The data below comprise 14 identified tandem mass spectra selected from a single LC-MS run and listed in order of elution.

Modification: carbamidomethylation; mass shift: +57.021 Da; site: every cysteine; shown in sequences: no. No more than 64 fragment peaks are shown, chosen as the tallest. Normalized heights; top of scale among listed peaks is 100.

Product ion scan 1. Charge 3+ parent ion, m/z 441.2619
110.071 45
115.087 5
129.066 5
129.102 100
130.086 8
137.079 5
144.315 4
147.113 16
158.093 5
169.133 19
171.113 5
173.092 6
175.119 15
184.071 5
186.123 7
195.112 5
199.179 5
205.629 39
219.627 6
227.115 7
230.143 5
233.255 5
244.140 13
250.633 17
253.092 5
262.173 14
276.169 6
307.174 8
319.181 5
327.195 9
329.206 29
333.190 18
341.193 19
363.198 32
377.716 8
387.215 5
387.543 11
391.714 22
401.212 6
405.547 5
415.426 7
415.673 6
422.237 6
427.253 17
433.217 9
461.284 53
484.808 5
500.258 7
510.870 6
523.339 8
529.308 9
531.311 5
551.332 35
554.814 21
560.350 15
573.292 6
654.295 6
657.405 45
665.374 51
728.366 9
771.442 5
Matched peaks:
mz,ion
129.102,y1-H2O
130.086,y1-NH3
147.113,y1
219.627,b4 2+
227.115,b2-NH3
244.140,b2
276.169,b5 2+
329.206,y6 2+
333.190,b6 2+
341.193,b3
377.716,y7-NH3 2+
422.237,int. PPLN
461.284,y4
523.339,a5
531.311,y10-NH3 2+
551.332,b5
560.350,y5
657.405,y6
665.374,b6
771.442,y7
Best hit: SRPPLNPVSARK
How sure: 99%
Modified residues: none
Matched intensity: 51%
Cleavages seen: 8 of 11

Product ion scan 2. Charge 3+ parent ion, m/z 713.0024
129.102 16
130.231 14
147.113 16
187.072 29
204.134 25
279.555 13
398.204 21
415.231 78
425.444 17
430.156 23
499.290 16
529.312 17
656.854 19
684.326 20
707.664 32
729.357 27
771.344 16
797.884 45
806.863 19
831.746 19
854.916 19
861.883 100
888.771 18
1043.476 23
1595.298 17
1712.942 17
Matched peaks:
mz,ion
129.102,y1-H2O
147.113,y1
204.134,y2
398.204,y4-NH3
415.231,y4
430.156,b4
729.357,y13 2+
797.884,y14 2+
861.883,b15 2+
Best hit: GDQELHGDQTRIQEDPNGK
How sure: 90%
Modified residues: none
Matched intensity: 52%
Cleavages seen: 6 of 18

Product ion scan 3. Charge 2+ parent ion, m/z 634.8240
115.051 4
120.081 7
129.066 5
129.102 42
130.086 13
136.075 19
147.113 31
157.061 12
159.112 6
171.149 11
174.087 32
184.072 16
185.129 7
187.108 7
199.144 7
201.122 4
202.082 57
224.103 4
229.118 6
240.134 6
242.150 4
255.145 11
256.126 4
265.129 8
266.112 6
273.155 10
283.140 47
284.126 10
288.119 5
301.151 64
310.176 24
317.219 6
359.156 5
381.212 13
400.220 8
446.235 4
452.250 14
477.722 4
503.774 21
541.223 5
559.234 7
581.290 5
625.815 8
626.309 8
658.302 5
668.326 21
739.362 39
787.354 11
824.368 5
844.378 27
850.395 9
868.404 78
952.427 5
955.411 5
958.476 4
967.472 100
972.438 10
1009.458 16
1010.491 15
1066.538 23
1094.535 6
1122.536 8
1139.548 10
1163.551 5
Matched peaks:
mz,ion
120.081,Imm-F
129.102,y1-H2O
130.086,y1-NH3
147.113,y1
317.219,y3
503.774,y10 2+
625.815,precursor-H2O 2+
626.309,precursor-NH3 2+
824.368,b8
952.427,b9
1009.458,b10
1094.535,a11
1122.536,b11
Best hit: FDGRGSGFQGLK
How sure: 90%
Modified residues: none
Matched intensity: 17%
Cleavages seen: 5 of 11

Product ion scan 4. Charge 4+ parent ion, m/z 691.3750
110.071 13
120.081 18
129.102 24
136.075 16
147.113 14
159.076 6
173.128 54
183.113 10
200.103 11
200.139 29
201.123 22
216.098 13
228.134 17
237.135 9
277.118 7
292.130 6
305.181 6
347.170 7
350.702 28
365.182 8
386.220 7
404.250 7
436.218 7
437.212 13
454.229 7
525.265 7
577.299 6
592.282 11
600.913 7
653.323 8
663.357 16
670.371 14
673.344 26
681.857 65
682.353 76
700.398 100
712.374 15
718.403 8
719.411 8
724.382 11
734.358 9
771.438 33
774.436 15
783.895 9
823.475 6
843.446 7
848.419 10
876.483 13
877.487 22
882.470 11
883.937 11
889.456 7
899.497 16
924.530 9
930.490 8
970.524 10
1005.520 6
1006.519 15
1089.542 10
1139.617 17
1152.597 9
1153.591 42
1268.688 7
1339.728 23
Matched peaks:
mz,ion
129.102,y1-H2O
147.113,y1
173.128,a2
183.113,b2-H2O
201.123,b2
350.702,y7 2+
386.220,y8 2+
404.250,y4
454.229,int. PPTSA
525.265,int. PPTSAA
670.371,b13 2+
700.398,y7
712.374,y15 2+
771.438,y8
882.470,y9-NH3
899.497,y9
930.490,b9
970.524,y10
1268.688,b12
1339.728,b13
Best hit: SISQTVTGRPLQAPPTSAAQAPAQGLSK
How sure: 90%
Modified residues: none
Matched intensity: 39%
Cleavages seen: 10 of 27

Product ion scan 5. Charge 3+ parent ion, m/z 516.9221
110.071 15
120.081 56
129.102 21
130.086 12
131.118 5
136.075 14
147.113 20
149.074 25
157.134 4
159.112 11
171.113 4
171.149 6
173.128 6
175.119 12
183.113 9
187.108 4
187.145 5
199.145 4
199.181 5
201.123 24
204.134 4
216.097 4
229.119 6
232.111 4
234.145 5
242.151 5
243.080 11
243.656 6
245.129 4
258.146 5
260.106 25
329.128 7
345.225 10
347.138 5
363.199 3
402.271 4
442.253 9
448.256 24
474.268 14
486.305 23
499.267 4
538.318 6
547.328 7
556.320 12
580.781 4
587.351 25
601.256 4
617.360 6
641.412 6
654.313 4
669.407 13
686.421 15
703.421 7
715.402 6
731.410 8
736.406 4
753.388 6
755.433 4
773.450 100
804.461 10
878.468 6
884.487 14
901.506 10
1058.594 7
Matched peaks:
mz,ion
110.071,Imm-H
120.081,Imm-F
175.119,y1
242.151,b2
474.268,y4
580.781,y11 2+
654.313,y12 2+
Best hit: IQFGNGFSHSDALR
How sure: 90%
Modified residues: none
Matched intensity: 15%
Cleavages seen: 4 of 13
Likely interfering peptide: GRQLTIFNSQAAIK [z=3] - y1 147.113, y4 402.271, b5 556.320, y6 617.360, b6 669.407, y7 731.410

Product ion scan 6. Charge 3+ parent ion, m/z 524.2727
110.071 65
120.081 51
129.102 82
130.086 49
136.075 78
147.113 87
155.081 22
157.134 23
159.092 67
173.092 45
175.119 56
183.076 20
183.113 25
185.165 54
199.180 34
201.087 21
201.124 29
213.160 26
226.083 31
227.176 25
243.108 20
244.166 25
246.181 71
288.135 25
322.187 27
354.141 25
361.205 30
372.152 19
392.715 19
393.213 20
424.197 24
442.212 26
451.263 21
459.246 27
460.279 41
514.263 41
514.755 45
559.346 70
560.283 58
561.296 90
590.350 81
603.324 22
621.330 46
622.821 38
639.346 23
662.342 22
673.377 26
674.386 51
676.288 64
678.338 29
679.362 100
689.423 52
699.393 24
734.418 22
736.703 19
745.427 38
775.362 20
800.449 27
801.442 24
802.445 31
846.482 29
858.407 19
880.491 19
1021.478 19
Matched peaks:
mz,ion
175.119,y1
199.180,a2
227.176,b2
676.288,y5
775.362,y6
Best hit: ILEVVNQVQDEER
How sure: 90%
Modified residues: none
Matched intensity: 8%
Cleavages seen: 4 of 12

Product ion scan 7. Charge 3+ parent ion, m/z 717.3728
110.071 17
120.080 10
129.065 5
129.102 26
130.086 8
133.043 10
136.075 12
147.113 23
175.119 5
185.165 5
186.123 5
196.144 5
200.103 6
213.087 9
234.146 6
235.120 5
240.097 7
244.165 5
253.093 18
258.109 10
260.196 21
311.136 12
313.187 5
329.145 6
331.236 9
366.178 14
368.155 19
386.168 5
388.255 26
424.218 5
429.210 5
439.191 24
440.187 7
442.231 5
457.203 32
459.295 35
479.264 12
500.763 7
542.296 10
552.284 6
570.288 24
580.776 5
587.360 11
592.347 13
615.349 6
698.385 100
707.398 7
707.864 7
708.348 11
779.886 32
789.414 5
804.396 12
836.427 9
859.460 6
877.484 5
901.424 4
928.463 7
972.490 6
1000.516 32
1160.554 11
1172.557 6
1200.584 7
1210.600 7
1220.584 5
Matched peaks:
mz,ion
110.071,Imm-H
129.102,y1-H2O
130.086,y1-NH3
133.043,Imm-C(cam)
147.113,y1
186.123,y2-H2O
253.093,b2
366.178,b3
479.264,b4
500.763,y10 2+
580.776,y11 2+
592.347,b5
779.886,y15 2+
804.396,y8
836.427,y16 2+
859.460,b8-H2O
877.484,b8
1000.516,y10
1160.554,y11
Best hit: DHILLPTSICPVSGDRQGGK
How sure: 90%
Modified residues: only the fixed ones
Matched intensity: 33%
Cleavages seen: 9 of 19

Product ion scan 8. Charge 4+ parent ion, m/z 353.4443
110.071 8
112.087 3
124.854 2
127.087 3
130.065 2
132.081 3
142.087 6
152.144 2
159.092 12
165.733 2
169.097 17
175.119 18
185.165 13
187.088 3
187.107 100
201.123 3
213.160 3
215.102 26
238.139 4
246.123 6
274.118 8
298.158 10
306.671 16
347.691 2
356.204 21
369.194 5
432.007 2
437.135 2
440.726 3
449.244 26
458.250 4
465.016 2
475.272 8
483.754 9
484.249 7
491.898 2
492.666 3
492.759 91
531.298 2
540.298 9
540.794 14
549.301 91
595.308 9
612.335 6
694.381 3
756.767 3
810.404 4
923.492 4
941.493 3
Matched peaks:
mz,ion
110.071,Imm-H
112.087,Imm-R-NH3
159.092,Imm-W
175.119,y1
185.165,int. VL-CO
187.107,a2
201.123,int. LS
213.160,int. VL
215.102,b2
238.139,y4 2+
246.123,int. SW-CO
274.118,int. SW
298.158,y5-NH3 2+
306.671,y5 2+
347.691,y6-NH3 2+
356.204,y6 2+
440.726,y7-NH3 2+
449.244,y7 2+
458.250,y4-NH3
475.272,y4
483.754,y8-H2O 2+
484.249,y8-NH3 2+
492.759,y8 2+
540.298,y9-H2O 2+
549.301,y9 2+
595.308,y5-NH3
612.335,y5
694.381,y6-NH3
Best hit: VDVLSWVHGSRR
How sure: 99%
Modified residues: none
Matched intensity: 86%
Cleavages seen: 8 of 11

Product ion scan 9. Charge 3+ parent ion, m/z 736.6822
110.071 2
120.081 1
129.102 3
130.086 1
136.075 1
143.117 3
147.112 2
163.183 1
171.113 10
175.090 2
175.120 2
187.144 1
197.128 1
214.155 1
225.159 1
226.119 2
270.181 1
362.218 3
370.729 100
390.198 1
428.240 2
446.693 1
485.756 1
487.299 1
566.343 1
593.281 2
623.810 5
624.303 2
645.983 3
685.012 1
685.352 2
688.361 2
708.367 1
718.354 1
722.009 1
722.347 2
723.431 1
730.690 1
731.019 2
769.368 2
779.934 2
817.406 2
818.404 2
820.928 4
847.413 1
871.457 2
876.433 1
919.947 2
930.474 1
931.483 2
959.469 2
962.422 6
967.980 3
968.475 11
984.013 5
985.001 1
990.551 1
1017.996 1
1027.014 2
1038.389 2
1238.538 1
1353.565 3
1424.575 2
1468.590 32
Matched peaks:
mz,ion
120.081,Imm-F
143.117,int. LG-CO
171.113,int. LG
175.120,y1
362.218,y7-NH3 2+
370.729,y7 2+
428.240,y8 2+
485.756,y9 2+
487.299,y5
566.343,int. PRALGA
623.810,y11 2+
718.354,b6
723.431,y7-NH3
730.690,precursor-H2O 3+
731.019,precursor-H2O 3+ isotope
962.422,b8
1238.538,b10
1353.565,b11
1468.590,b12
Best hit: TTLDRMEDFEDDPRALGAR
How sure: 90%
Modified residues: none
Matched intensity: 67%
Cleavages seen: 7 of 18

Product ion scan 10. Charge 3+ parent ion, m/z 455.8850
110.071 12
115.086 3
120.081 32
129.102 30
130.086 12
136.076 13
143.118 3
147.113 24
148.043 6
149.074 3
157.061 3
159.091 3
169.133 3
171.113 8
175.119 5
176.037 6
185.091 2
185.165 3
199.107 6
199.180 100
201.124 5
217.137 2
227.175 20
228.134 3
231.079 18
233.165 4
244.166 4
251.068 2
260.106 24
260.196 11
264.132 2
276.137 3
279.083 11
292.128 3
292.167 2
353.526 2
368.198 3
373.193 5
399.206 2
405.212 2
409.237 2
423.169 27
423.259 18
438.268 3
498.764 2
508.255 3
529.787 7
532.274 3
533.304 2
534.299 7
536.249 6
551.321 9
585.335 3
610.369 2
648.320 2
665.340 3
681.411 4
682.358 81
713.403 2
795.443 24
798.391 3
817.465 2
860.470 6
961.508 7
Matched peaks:
mz,ion
120.081,Imm-F
129.102,y1-H2O
130.086,y1-NH3
136.076,Imm-Y
147.113,y1
353.526,y8 3+
438.268,y3
529.787,y8 2+
585.335,y4
713.403,y5
860.470,y6
961.508,y7
Best hit: CM(ox)PTFQFYKK
How sure: 90%
Modified residues: oxidation on M2
Matched intensity: 22%
Cleavages seen: 7 of 9
Likely interfering peptide: LIMQYLK [z=2] - b2 227.175, y2 260.196, y3 423.259, y4 551.321, y5 682.358, y6 795.443

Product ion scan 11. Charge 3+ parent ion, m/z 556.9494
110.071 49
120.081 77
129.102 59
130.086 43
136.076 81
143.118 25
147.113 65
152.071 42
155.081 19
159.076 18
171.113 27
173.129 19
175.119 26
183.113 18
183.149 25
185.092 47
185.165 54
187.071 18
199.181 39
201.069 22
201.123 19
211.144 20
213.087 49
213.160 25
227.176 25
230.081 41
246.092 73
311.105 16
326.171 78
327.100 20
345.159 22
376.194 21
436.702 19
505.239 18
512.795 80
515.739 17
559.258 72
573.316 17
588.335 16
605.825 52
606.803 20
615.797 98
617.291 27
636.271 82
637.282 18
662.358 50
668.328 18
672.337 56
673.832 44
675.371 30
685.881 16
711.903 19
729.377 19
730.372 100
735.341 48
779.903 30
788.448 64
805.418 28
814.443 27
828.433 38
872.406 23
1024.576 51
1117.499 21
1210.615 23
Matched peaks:
mz,ion
110.071,Imm-H
175.119,y1
185.092,a2
213.087,b2
326.171,b3
376.194,y4
436.702,y8 2+
505.239,y5
515.739,y10 2+
559.258,y11 2+
606.803,y12-H2O 2+
615.797,y12 2+
636.271,y6
672.337,y13 2+
735.341,y7
872.406,y8
1117.499,y11
Best hit: DPLLLSGTHVMEGSGR
How sure: 99%
Modified residues: none
Matched intensity: 31%
Cleavages seen: 11 of 15

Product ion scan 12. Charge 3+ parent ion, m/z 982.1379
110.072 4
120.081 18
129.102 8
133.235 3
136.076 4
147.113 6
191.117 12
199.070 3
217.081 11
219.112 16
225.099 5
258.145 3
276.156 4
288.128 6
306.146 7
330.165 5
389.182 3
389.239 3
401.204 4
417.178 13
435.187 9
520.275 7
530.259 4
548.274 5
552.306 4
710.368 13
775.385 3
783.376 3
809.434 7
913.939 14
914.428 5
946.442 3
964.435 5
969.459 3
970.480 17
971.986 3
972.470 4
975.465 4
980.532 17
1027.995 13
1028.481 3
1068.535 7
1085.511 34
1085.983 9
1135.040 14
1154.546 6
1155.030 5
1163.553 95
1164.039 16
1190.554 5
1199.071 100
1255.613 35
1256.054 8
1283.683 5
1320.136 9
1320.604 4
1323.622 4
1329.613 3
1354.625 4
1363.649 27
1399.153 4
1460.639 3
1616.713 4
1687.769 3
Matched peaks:
mz,ion
120.081,Imm-F
129.102,y1-H2O
136.076,Imm-Y
147.113,y1
191.117,a2
199.070,int. SE-H2O
217.081,int. SE
219.112,b2
258.145,y2-H2O
276.156,y2
306.146,b3
330.165,int. SEI
389.239,y3
401.204,int. ASEI
417.178,b4-H2O
435.187,b4
520.275,a5
530.259,b5-H2O
548.274,b5
552.306,y4
710.368,y6
809.434,y7
913.939,y17 2+
970.480,y18 2+
1027.995,y19 2+
1068.535,y9
1085.511,y20 2+
1135.040,y21 2+
1154.546,y22-H2O 2+
1155.030,y22-NH3 2+
1163.553,y22 2+
1190.554,y23-NH3 2+
1199.071,y23 2+
1255.613,y24 2+
1320.136,y25 2+
1354.625,y12
1363.649,y26 2+
Best hit: FASEIAGVDDLGTTGRGNDMQVGTYIEK
How sure: 99%
Modified residues: none
Matched intensity: 80%
Cleavages seen: 18 of 27

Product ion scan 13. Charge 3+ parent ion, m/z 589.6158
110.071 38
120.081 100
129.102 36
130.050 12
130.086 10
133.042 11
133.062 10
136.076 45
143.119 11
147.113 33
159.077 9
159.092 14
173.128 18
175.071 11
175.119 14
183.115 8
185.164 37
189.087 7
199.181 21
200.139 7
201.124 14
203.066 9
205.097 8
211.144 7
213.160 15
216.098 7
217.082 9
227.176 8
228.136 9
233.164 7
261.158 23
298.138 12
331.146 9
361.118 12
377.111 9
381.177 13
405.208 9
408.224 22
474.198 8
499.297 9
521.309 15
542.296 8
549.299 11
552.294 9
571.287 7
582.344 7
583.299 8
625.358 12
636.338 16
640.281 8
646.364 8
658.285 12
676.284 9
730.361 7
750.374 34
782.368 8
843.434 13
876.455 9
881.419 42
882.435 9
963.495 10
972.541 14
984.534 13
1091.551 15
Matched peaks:
mz,ion
120.081,Imm-F
129.102,y1-H2O
130.086,y1-NH3
133.042,Imm-C(cam)
147.113,y1
185.164,a2
213.160,b2
261.158,y2
361.118,int. MND
377.111,int. SEC
408.224,y3
521.309,y4
636.338,y5
658.285,b6-H2O
750.374,y6
881.419,y7
1091.551,y9
Best hit: VLSECSPLMNDIFNK
How sure: 90%
Modified residues: only the fixed ones
Matched intensity: 45%
Cleavages seen: 9 of 14

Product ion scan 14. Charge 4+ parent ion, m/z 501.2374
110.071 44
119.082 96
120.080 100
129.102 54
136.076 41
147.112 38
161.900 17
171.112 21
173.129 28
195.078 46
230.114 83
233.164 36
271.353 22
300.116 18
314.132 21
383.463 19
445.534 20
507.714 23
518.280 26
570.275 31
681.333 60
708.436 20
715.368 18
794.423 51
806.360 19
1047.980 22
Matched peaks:
mz,ion
110.071,Imm-H
120.080,Imm-F
129.102,y1-H2O
136.076,Imm-Y
147.112,y1
230.114,b2
518.280,y4
681.333,y5
794.423,y6
Best hit: TQPTDEEM(ox)LFIYSHFK
How sure: 90%
Modified residues: oxidation on M8
Matched intensity: 51%
Cleavages seen: 5 of 15

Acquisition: Species in the dataset: Homo sapiens and Mus musculus. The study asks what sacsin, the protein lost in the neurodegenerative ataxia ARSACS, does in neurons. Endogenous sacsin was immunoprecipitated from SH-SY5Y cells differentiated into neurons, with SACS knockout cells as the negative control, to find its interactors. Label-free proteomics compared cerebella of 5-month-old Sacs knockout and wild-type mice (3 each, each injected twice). Sample conditions: strain: C57BL/6; material: cerebellum; genotype: wild type; extract: whole tissue lysate (8 M urea); method: Orbitrap Exploris 480. The peptides come from proteins digested with trypsin. The technique used to fragment the peptides was HCD.